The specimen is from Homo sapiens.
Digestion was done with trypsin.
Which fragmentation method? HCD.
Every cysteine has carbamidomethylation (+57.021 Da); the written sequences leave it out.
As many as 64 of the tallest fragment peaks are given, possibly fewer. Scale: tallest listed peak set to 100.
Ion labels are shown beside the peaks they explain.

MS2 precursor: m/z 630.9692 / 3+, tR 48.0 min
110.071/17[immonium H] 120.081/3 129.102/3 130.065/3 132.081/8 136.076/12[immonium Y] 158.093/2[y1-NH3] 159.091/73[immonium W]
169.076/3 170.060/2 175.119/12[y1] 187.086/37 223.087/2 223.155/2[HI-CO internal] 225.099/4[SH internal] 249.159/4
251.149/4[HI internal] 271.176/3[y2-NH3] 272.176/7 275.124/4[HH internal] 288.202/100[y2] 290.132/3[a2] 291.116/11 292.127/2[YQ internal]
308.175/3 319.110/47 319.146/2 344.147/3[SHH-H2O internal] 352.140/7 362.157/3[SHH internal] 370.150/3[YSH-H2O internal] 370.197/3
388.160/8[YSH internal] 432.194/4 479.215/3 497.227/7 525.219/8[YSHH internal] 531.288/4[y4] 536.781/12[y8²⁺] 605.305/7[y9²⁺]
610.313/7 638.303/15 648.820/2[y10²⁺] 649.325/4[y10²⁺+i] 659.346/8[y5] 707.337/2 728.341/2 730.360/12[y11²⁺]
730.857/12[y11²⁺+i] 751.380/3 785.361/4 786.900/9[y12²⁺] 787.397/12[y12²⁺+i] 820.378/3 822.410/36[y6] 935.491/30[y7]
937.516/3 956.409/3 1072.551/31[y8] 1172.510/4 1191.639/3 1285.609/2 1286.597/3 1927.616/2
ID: MWIYSHHIYQQDLR with an M+1 precursor - 90%
Elemental formula: C87H124N24O22S
Organism: Homo sapiens
Order taken from the database: M1-W2, Q11-D12